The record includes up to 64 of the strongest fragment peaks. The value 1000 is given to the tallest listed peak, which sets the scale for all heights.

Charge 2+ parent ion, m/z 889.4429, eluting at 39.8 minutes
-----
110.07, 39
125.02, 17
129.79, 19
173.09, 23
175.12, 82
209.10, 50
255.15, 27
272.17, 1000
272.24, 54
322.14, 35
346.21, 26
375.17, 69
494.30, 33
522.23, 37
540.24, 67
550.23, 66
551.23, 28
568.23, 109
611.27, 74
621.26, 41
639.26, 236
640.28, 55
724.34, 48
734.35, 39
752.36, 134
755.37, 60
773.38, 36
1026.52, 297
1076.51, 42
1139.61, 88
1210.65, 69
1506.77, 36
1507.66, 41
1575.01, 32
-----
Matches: {"EETAHALPGVALDSDPR": "90%"}
Modifications: none; Chemical formula: C75H120N22O28; Theoretical neutral mass: 1776.8642 Da; Precursor mass error: +3.9 ppm; Share of listed intensity explained: 79%; Backbone bonds with an ion: 6 of 16; Residues the ladder does not order: E1-H5, P8-V10, A11-D15
Annotation:
-----
110.07, 39 H immonium
125.02, 17 unknown
129.79, 19 unknown
173.09, 23 int. TA
175.12, 82 y(1)+
209.10, 50 int. AH
255.15, 27 y(2)-NH3+
272.17, 1000 y(2)+
272.24, 54 unknown
322.14, 35 unknown
346.21, 26 unknown
375.17, 69 unknown
494.30, 33 unknown
522.23, 37 unknown
540.24, 67 a(5)+
550.23, 66 b(5)-H2O+
551.23, 28 unknown
568.23, 109 b(5)+
611.27, 74 unknown
621.26, 41 b(6)-H2O+
639.26, 236 b(6)+
640.28, 55 unknown
724.34, 48 unknown
734.35, 39 b(7)-H2O+
752.36, 134 b(7)+
755.37, 60 y(7)-H2O+
773.38, 36 y(7)+
1026.52, 297 y(10)+
1076.51, 42 unknown
1139.61, 88 y(11)+
1210.65, 69 y(12)+
1506.77, 36 unknown
1507.66, 41 unknown
1575.01, 32 unknown
-----

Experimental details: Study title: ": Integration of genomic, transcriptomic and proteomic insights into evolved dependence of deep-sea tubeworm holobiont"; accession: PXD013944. Experimental condition: organism: Paraescarpia echinospica with endosymbiont; material: trophosome; setting: deep-sea cold seep. The proteins had been digested by trypsin. Data were collected on LTQ Orbitrap.